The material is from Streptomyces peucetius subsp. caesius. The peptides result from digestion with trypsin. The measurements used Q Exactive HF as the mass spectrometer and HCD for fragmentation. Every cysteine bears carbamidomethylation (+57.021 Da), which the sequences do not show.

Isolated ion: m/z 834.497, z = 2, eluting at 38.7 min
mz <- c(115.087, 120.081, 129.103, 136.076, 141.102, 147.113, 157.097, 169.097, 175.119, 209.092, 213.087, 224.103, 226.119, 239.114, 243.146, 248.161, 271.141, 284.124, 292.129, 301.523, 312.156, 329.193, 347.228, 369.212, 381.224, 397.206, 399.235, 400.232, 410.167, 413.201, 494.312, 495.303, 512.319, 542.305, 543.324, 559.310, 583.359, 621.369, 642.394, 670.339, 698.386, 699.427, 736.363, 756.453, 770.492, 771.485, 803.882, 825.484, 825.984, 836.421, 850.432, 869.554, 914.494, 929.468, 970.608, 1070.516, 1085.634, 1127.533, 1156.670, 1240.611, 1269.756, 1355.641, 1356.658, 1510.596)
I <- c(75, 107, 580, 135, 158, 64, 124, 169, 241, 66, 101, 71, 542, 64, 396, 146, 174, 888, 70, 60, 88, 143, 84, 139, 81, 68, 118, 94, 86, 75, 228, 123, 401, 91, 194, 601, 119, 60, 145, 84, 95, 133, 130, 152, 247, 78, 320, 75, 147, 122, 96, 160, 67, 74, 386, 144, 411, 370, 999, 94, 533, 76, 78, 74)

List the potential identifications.
#1 GVNKLADTVKVTIGPR, 99%

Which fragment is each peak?
a2 129.10, b2 157.10, y1 175.12, a3 243.15, b3 271.14, y3 329.19, int(TIGP) 369.21, b4-H2O 381.22, b4 399.24, b5-H2O 494.31, b5 512.32, y5 543.32, b6 583.36, y6 642.39, b7 698.39, y13 2+ 699.43, y14 2+ 756.45, y7 770.49, p-H2O 2+ 825.48, p-NH3 2+ 825.98, y8 869.55, y9 970.61, y10 1085.63, y11 1156.67, y12 1269.76

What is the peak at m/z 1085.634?
m/z 1085.634 is due to y10, that is, the last 10 residues (DTVKVTIGPR), charge 1+.

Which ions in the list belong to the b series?
b2, b3, b4, b5, b6 and b7.

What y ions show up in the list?
y1, y3, y5, y6, y7, y8, y9, y10, y11, y12, y13 and y14.